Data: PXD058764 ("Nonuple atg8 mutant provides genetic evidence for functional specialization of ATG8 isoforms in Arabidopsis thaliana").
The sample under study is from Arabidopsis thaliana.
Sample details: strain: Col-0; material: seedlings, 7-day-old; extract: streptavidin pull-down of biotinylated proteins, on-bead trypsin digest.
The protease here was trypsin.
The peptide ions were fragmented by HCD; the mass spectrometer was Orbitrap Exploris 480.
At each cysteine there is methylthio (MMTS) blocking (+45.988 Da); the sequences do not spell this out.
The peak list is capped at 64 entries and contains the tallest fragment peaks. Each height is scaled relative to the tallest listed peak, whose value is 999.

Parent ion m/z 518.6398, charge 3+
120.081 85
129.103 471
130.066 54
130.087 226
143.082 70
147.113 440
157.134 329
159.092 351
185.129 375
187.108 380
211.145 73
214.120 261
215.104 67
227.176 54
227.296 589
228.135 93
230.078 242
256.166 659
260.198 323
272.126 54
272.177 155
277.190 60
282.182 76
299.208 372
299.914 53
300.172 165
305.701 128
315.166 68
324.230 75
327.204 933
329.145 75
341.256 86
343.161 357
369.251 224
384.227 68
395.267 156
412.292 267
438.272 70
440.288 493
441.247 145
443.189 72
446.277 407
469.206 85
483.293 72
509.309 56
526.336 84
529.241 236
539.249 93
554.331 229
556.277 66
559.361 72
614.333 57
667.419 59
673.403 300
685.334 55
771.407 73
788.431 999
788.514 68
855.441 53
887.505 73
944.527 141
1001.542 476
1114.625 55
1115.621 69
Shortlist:
* LAAAILGGVDNIWIK | 99%
PTMs: none; Elemental formula: C73H120N18O19; Calculated mass: 1552.8977 Da; Explained intensity: 79%; Bond coverage: 13 of 14
Explained peaks: 129.103 is y1-H2O | 130.087 is y1-NH3 | 143.082 is int(AA) | 147.113 is y1 | 157.134 is a2 | 159.092 is imm. W | 185.129 is b2 | 187.108 is int(VD-CO) | 214.120 is int(AAA) | 215.104 is int(VD) | 227.176 is int(IL) | 228.135 is int(NI) | 230.078 is int(DN) | 256.166 is b3 | 260.198 is y2 | 272.126 is int(GVD) | 272.177 is int(IW-CO) | 299.208 is a4 | 300.172 is int(IW) | 327.204 is b4 | 329.145 is int(VDN) | 343.161 is int(DNI) | 369.251 is int(AAIL) | 412.292 is a5 | 440.288 is b5 | 446.277 is y3 | 529.241 is int(DNIW) | 559.361 is y4 | 667.419 is b8 | 673.403 is y5 | 771.407 is y6-NH3 | 788.431 is y6 | 887.505 is y7 | 944.527 is y8 | 1001.542 is y9 | 1114.625 is y10 | 1115.621 is y10 isotope